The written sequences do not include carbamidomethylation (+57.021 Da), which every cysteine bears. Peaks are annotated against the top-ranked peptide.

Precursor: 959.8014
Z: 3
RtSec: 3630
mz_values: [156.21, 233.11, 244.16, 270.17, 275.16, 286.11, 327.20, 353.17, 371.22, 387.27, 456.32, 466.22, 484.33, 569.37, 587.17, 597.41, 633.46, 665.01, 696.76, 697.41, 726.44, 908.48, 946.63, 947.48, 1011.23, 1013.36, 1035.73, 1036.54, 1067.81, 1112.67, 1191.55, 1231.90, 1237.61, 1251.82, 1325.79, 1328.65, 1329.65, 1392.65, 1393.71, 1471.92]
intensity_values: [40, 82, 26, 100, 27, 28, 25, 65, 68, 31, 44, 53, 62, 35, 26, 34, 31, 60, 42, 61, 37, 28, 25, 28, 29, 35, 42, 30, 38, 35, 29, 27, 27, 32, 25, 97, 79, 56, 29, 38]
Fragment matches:
233.11  a2+
1392.65  y11+
156.21  y1+
1067.81  y18++
726.44  b7-H2O+
633.46  y5+
1393.71  y11+ 13C
1011.23  y17++
908.48  b24+++
275.16  y2-H2O+
1231.90  y21++
244.16  b2-NH3+
946.63  y16++
Leading candidate: IFPGDTILETGEVIPPM(+15.99)RDFPDQHH, 90%
Elemental formula: C129H193N33O40S; Monoisotopic mass: 2876.3803 Da; Backbone bonds with an ion: 7 of 24; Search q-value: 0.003; Order taken from the database: I1-G4, D5-I7, T10-I14, P15-F20, P21-H24

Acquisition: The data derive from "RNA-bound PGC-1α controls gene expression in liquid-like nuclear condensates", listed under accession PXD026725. The sample is from Mus musculus. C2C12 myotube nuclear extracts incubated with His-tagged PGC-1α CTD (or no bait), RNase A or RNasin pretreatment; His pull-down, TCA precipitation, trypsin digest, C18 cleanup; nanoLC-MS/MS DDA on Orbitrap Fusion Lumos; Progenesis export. The digesting enzyme was trypsin. The fragment scans are low resolution (about ±0.5 m/z).